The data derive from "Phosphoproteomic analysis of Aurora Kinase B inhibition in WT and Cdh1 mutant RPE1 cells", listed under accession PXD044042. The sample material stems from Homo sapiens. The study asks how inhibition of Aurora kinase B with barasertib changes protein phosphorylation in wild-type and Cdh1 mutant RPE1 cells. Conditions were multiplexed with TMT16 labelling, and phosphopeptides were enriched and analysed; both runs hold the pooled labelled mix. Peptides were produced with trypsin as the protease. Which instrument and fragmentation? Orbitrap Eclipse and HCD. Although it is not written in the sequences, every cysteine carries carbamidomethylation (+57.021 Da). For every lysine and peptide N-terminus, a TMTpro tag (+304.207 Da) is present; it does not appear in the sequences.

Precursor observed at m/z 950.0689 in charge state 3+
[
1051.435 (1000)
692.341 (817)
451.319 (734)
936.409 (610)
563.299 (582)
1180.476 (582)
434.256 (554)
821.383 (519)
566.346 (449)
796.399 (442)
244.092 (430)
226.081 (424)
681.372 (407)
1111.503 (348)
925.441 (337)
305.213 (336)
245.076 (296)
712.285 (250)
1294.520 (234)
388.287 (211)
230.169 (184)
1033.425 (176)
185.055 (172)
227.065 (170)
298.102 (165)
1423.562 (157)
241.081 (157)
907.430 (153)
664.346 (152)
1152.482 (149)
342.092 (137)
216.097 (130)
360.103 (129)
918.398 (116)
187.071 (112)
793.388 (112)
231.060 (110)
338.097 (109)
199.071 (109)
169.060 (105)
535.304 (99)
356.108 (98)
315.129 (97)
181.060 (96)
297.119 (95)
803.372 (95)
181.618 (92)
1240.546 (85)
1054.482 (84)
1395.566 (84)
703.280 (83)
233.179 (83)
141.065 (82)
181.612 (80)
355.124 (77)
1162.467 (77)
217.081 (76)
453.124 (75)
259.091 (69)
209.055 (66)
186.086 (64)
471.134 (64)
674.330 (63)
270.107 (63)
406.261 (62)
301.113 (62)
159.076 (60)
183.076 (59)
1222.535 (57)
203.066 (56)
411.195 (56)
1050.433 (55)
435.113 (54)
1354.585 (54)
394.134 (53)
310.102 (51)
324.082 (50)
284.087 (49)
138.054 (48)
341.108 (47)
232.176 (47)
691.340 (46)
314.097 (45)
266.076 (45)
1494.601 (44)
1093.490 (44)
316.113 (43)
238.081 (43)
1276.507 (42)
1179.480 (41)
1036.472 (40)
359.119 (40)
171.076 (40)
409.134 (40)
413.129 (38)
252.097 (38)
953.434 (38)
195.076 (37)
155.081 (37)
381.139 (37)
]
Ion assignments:
mz,ion
451.32,y1
566.35,y2
681.37,y3
796.40,y4
925.44,y5
1054.48,y6
1111.50,y7
1240.55,y8
1354.59,y9
434.26,b1
563.30,b2
692.34,b3
821.38,b4
936.41,b5
1051.44,b6
1180.48,b7
1294.52,b8
1423.56,b9
1494.60,b10
907.43,y5-H2O
1036.47,y6-H2O
1093.49,y7-H2O
1222.54,y8-H2O
674.33,b3-H2O
803.37,b4-H2O
918.40,b5-H2O
1033.43,b6-H2O
1162.47,b7-H2O
1276.51,b8-H2O
406.26,a1
535.30,a2
664.35,a3
793.39,a4
1152.48,a7
1395.57,a9
159.08,EG-CO internal
169.06,EG-H2O internal
186.09,AN internal
187.07,EG internal
203.07,DD-CO internal
216.10,EN-CO internal
217.08,ED-CO internal
226.08,EN-H2O internal
227.07,ED-H2O internal
231.06,DD internal
241.08,EE-H2O internal
244.09,EN internal
245.08,ED internal
259.09,EE internal
297.12,NEA-H2O internal
298.10,EGE-H2O internal
301.11,NEG internal
315.13,NEA internal
316.11,EGE internal
341.11,DEN-H2O internal
342.09,EDD-H2O internal
359.12,DEN internal
360.10,EDD internal
305.21,whole tag
Best candidate: EEEEDDENEANEGEEDDDK
Match confidence: 0.99
Elemental formula: C100[13C]14H172N24[15N]4O56
Calculated mass: 2847.1823 Da
Protein match: Bifunctional 3'-5' exonuclease/ATP-dependent helicase WRN (WRN, Q14191)
Organism: Homo sapiens
Residues whose order the peaks leave open: none